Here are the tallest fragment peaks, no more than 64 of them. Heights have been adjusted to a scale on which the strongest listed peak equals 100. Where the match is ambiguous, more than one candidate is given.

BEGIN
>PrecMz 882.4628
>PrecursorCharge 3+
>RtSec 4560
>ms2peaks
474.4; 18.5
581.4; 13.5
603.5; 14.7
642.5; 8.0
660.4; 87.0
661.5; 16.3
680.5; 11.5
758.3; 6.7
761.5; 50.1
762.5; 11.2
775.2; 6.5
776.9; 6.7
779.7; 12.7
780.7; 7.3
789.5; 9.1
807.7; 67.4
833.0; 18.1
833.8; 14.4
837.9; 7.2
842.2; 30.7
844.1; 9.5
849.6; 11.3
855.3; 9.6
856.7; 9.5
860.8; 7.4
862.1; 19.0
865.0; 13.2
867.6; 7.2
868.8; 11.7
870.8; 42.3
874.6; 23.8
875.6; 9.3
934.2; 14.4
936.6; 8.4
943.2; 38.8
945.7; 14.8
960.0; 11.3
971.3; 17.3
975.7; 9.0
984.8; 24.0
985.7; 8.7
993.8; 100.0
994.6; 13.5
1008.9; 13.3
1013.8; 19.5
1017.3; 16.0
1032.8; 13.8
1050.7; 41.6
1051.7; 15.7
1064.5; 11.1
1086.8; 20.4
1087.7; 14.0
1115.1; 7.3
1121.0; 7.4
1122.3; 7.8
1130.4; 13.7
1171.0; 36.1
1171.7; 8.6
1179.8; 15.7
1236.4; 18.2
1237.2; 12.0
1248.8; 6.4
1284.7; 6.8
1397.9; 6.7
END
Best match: VPLDGVVVDGVSM[Oxidation]LDTSALTGESVLR 99%
Chemical formula: C113H193N29O41S
Error: +1.4 ppm
Matched intensity: 63%
Cleavages seen: 15 of 25
Order not fixed by the main ion series: V1-V6, V8-V11, S12-M13, D15-T16
Peaks accounted for: y4+ 474.4; b6+ 581.4; y5+ 603.5; y6-H2O+ 642.5; y6+ 660.4; y6+ isotope 661.5; b7+ 680.5; y7+ 761.5; y7+ isotope 762.5; y15-H2O++ 789.5; b16++ 807.7; b17-H2O++ 842.2; y17-H2O++ 867.6; y8+ 874.6; y8+ isotope 875.6; y18++ or b19-H2O++ 934.2; b19++ 943.2; y9+ 945.7; b20++ 993.8; b11+ 1050.7; b11+ isotope 1051.7; b22++ 1086.8; b23++ 1130.4; b24-H2O++ 1171.0; b24++ 1179.8; b25++ 1236.4; y12+ 1248.8; b13+ 1284.7; b14+ 1397.9

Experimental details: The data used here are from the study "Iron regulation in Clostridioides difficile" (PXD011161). Species sampled: Clostridioides difficile 050-P50-2011. Peptides were generated by digestion with trypsin. Spectra from LTQ Orbitrap Elite, fragmentation method CID. Expect fragment mass errors of up to 0.5 m/z.